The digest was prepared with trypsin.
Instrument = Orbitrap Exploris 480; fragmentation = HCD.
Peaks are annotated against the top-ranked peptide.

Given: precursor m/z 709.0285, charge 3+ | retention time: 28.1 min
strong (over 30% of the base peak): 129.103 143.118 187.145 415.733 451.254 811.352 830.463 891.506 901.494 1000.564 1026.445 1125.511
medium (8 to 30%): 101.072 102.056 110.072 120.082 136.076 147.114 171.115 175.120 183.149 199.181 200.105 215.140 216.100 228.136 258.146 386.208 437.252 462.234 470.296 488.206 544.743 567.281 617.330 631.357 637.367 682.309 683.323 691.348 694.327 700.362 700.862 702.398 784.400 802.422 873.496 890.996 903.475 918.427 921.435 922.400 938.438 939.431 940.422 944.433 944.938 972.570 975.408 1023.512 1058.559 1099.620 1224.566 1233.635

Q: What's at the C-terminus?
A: That is lysine (K).

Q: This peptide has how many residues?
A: 18 residues.

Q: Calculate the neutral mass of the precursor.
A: 2124.064 Da, obtained as 3 × (m/z − 1.00728).

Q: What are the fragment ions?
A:
147.114,y1 +K
567.281,y4 +YEQ
682.309,y5 +D
811.352,y6 +E
1026.445,y8 +SQ
1125.511,y9 +V
631.357,b5
702.398,b6 +A
830.463,b7 +Q
415.733,b7²⁺
901.494,b8 +A
451.254,b8²⁺
1000.564,b9 +V
129.103,y1-H2O
258.146,y2-NH3
386.208,y3-H2O
873.496,a8
972.570,a9
143.118,VA-CO internal
171.115,VA internal
200.105,AQ internal
216.100,SQ internal
101.072,imm(Q)
102.056,imm(E)
120.082,imm(F)
136.076,imm(Y)

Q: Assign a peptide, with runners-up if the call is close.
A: FRDLVAQAVVSQEDYEQK
P(correct): 99%

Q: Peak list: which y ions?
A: y1, y4, y5, y6, y8 and y9.

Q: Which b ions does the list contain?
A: b5, b6, b7, b8 and b9.

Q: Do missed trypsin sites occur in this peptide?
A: It contains 1, located after R2.